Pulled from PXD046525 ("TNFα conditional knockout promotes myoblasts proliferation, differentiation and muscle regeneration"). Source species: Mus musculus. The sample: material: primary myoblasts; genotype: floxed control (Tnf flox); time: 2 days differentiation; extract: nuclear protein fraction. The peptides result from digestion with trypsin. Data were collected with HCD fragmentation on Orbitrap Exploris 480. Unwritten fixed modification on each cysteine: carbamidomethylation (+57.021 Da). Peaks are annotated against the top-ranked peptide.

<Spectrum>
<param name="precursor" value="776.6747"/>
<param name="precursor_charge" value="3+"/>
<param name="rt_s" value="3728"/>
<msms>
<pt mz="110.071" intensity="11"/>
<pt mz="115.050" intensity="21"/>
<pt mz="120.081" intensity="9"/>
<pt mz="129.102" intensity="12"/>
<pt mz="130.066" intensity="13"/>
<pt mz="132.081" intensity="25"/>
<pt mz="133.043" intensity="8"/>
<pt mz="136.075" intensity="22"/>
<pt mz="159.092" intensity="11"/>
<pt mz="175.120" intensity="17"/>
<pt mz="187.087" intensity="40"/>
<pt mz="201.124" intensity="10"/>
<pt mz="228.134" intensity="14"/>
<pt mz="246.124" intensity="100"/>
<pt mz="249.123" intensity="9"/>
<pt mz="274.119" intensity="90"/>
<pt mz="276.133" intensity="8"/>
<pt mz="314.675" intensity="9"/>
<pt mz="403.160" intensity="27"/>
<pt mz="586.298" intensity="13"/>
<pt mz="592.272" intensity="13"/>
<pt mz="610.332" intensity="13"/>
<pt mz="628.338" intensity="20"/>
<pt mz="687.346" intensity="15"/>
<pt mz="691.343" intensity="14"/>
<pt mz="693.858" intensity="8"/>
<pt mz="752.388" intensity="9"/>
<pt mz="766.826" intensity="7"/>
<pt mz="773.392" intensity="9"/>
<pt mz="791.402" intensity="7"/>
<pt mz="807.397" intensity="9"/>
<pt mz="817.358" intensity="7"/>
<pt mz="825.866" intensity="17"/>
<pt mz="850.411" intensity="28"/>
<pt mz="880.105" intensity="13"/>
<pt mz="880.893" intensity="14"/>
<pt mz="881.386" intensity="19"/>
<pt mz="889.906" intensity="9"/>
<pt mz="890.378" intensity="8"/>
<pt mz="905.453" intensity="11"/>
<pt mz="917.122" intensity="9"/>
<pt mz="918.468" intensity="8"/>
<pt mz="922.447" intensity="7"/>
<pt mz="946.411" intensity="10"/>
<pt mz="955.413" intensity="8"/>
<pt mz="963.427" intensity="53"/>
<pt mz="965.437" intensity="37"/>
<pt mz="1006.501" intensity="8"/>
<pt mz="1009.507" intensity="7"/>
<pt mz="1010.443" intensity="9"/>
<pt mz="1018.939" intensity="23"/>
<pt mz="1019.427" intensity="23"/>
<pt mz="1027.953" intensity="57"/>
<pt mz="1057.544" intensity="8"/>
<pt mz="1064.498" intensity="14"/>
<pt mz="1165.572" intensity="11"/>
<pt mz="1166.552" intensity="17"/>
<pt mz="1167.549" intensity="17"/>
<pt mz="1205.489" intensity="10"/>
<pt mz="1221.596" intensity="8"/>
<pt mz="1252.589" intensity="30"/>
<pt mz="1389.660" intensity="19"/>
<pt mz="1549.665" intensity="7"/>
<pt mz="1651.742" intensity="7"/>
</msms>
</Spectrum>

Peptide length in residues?
18 residues long.

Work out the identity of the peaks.
mz,ion
175.120,y1
586.298,y4
687.346,y5
850.411,y6
965.437,y7
1064.498,y8
1165.572,y9
1252.589,y10
1389.660,y11
1549.665,y12
825.866,y13(2+)
889.906,y14(2+)
963.427,y15(2+)
1027.953,y16(2+)
274.119,b2
403.160,b3
766.826,y12-NH3(2+)
817.358,y13-NH3(2+)
880.893,y14-H2O(2+)
881.386,y14-NH3(2+)
1018.939,y16-H2O(2+)
1019.427,y16-NH3(2+)
246.124,a2
201.124,internal TV
249.123,internal TF
276.133,internal FQ
110.071,Imm-H
120.081,Imm-F
133.043,Imm-C(cam)
136.075,Imm-Y
159.092,Imm-W

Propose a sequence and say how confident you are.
{"SWEFQTCHSTVDYTTFYR": "99%"}

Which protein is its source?
BMP-binding endothelial regulator protein (Bmper, Q8CJ69), residues 565 to 582.

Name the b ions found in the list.
b2 and b3.